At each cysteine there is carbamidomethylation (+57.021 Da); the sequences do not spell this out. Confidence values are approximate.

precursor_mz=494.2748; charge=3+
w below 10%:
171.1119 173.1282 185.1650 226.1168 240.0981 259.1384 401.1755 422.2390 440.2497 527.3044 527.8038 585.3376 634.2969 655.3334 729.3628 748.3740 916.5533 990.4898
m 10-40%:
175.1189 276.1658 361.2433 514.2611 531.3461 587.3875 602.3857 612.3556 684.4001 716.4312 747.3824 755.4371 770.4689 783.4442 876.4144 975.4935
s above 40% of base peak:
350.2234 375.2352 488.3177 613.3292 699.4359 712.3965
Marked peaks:
y1 +R 175.12
y2 +T 276.17
y3 +V 375.24
y4 +L 488.32
y5 +V 587.39
y6 +E 716.43
y8 +SL 916.55
y9++ +H 527.30
y11++ +GI 612.36
y2-NH3 259.14
b2-H2O 240.10
b6-H2O 634.30
b7-H2O 747.38
b7-NH3 748.37
b8-H2O 876.41
b9-H2O 975.49
ID: EQGIHSLEVLVTR
Est. probability: 99%
Alternative assignments: none in contention
Modified residues: none
Molecular formula: C64H109N19O21
Calculated mass: 1479.8045 Da
Error: -1.3 ppm
Share of listed intensity explained: 35%
Bond coverage: 9 of 12
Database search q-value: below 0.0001
Protein's organism: Cricetulus griseus
Precursor neutral mass: 1479.803 Da
Residues the ladder does not order: E1-Q2, G3-I4, S6-L7
Looks chimeric with: REDLVVAPAGITLK, charge 3, m/z 494.63; its peaks: y3 361.24, b3 401.18, b4 514.26, y5 531.35, y6 602.39, b5 613.33, y7 699.44, b6 712.40

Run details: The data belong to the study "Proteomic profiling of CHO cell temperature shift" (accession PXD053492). The sample was obtained from Cricetulus griseus. Experimental condition: strain: CHO-K1 (monoclonal antibody producing); material: cells; medium: SFM-II; treatment: 37 °C (no shift). Digestion: trypsin. Fragmentation was carried out by HCD, with Orbitrap Eclipse as the instrument.